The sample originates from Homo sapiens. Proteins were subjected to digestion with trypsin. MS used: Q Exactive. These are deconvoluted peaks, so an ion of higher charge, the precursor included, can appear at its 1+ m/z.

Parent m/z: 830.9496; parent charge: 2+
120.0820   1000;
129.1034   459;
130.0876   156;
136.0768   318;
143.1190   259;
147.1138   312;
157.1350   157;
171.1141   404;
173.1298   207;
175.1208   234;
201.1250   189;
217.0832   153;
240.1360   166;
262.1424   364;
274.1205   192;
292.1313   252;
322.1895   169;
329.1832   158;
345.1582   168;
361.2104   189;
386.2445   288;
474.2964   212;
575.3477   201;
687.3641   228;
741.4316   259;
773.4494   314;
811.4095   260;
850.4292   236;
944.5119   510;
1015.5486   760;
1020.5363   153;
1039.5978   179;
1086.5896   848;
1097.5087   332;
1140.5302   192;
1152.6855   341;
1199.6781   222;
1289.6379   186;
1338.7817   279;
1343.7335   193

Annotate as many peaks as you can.
immonium F (120.0820); y1-H2O (129.1034); y1-NH3 (130.0876); a2 (143.1190); y1 (147.1138); b2 (171.1141); int SL-CO (173.1298); int SL (201.1250); y2 (262.1424); int FGS-H2O (274.1205); int FGS (292.1313); int GSLA (329.1832); y3 (361.2104); y4 (474.2964); y5 (575.3477); y7 (773.4494); y9 (944.5119); y10 (1015.5486); y11 (1086.5896); y12 (1199.6781); y14 (1343.7335)

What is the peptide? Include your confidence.
VAFGSLAANGPTTLVDK
Conf.: very strong

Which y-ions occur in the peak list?
y1, y2, y3, y4, y5, y7, y9, y10, y11, y12 and y14.